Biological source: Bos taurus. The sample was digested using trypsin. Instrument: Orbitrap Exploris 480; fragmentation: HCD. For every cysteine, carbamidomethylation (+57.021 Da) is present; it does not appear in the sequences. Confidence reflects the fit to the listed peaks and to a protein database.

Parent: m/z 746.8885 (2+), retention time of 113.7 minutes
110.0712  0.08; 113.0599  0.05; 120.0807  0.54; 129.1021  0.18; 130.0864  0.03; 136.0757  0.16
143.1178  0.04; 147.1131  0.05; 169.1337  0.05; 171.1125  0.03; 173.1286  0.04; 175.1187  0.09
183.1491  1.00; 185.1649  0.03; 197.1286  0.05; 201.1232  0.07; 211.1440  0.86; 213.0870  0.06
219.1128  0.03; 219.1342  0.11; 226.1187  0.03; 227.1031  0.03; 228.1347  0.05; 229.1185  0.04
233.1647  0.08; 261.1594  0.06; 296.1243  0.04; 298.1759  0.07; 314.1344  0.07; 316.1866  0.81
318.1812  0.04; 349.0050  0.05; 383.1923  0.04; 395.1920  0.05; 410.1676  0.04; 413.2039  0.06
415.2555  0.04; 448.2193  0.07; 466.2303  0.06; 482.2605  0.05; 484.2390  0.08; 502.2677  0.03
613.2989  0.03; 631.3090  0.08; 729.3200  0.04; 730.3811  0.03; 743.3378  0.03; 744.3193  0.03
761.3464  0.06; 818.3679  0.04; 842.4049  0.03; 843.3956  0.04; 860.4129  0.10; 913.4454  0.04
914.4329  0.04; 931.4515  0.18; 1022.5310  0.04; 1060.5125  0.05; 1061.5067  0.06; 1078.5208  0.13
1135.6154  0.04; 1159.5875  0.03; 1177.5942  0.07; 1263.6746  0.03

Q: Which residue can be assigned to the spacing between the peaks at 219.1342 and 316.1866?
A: gap=97.0524; residue=proline (P); residue mass=97.0528

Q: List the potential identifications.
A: IGYNPDTVAFVPIS
Estimated probability: 99%

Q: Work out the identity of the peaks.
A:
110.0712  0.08 unassigned; 113.0599  0.05 unassigned; 120.0807  0.54 imm. F; 129.1021  0.18 unassigned; 130.0864  0.03 unassigned; 136.0757  0.16 imm. Y
143.1178  0.04 a2; 147.1131  0.05 unassigned; 169.1337  0.05 internal-VP-CO; 171.1125  0.03 b2; 173.1286  0.04 unassigned; 175.1187  0.09 unassigned
183.1491  1.00 internal-PI-CO; 185.1649  0.03 unassigned; 197.1286  0.05 internal-VP; 201.1232  0.07 y2-H2O; 211.1440  0.86 internal-PI; 213.0870  0.06 internal-PD
219.1128  0.03 internal-AF; 219.1342  0.11 y2; 226.1187  0.03 unassigned; 227.1031  0.03 unassigned; 228.1347  0.05 unassigned; 229.1185  0.04 unassigned
233.1647  0.08 unassigned; 261.1594  0.06 unassigned; 296.1243  0.04 internal-PDT-H2O; 298.1759  0.07 y3-H2O; 314.1344  0.07 internal-PDT; 316.1866  0.81 y3
318.1812  0.04 internal-VAF; 349.0050  0.05 unassigned; 383.1923  0.04 unassigned; 395.1920  0.05 unassigned; 410.1676  0.04 unassigned; 413.2039  0.06 internal-PDTV
415.2555  0.04 y4; 448.2193  0.07 b4; 466.2303  0.06 unassigned; 482.2605  0.05 unassigned; 484.2390  0.08 internal-PDTVA; 502.2677  0.03 unassigned
613.2989  0.03 unassigned; 631.3090  0.08 internal-PDTVAF; 729.3200  0.04 unassigned; 730.3811  0.03 unassigned; 743.3378  0.03 b7-H2O; 744.3193  0.03 b7-NH3
761.3464  0.06 b7; 818.3679  0.04 unassigned; 842.4049  0.03 b8-H2O; 843.3956  0.04 b8-NH3; 860.4129  0.10 b8; 913.4454  0.04 b9-H2O
914.4329  0.04 b9-NH3; 931.4515  0.18 b9; 1022.5310  0.04 unassigned; 1060.5125  0.05 b10-H2O; 1061.5067  0.06 b10-H2O isotope; 1078.5208  0.13 b10
1135.6154  0.04 unassigned; 1159.5875  0.03 unassigned; 1177.5942  0.07 b11; 1263.6746  0.03 unassigned

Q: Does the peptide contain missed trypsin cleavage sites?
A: None were missed.

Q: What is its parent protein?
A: Elongation factor 1-alpha 1 (EEF1A1, P68103), residues 181 to 194; it is shared, with other genes numbering 5.

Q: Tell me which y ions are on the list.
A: y2, y3 and y4.